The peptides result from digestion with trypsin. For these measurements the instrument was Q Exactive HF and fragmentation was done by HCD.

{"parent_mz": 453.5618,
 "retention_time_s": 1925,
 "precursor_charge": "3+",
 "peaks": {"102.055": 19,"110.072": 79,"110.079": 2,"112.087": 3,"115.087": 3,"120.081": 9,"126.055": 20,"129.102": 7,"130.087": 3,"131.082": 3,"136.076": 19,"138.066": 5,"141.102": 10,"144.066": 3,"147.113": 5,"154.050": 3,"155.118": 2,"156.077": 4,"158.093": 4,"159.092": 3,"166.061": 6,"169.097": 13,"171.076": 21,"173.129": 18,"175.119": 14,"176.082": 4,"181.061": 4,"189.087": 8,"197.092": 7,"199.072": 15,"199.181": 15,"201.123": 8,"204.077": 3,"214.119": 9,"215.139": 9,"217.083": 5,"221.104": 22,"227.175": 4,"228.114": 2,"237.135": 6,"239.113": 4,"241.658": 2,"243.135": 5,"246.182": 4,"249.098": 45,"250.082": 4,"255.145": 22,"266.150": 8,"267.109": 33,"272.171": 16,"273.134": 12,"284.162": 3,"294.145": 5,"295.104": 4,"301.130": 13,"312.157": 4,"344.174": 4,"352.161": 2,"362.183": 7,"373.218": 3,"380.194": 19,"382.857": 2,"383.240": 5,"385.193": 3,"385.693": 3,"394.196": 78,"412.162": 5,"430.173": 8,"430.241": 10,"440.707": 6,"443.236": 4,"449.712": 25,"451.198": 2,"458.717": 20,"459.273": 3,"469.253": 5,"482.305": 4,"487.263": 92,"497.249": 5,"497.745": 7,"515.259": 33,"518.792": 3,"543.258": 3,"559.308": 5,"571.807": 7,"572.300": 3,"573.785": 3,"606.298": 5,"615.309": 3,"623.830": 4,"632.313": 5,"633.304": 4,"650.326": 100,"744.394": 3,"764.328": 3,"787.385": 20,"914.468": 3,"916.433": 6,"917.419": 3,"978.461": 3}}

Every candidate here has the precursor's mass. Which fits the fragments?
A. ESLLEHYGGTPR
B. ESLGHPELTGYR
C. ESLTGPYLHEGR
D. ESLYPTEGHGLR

A
How many b and y ions match? 13 for A, 5 for B, 5 for C and 5 for D.

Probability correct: 0.99
Peak labels: 102.055 a1; 110.072 H immonium; 112.087 R-NH3 immonium; 136.076 Y immonium; 158.093 y1-NH3; 173.129 int SL-CO; 175.119 y1; 189.087 a2; 199.072 b2-H2O; 199.181 int LL-CO; 201.123 int SL; 215.139 int LE-CO; 217.083 b2; 227.175 int LL; 239.113 int EH-CO; 243.135 int LE; 249.098 int EH-H2O; 255.145 y2-NH3; 267.109 int EH; 272.171 y2; 273.134 int HY-CO; 301.130 int HY; 312.157 b3-H2O; 362.183 int LEH-H2O; 373.218 y3; 380.194 int LEH; 385.193 y7-H2O++; 394.196 y7++; 412.162 int EHY-H2O; 430.173 int EHY; 430.241 y4; 449.712 y8-H2O++; 458.717 y8++; 469.253 y5-H2O; 487.263 y5; 515.259 y9++; 543.258 int LEHY; 571.807 y10++; 632.313 y6-H2O; 633.304 y6-NH3; 650.326 y6; 787.385 y7; 916.433 y8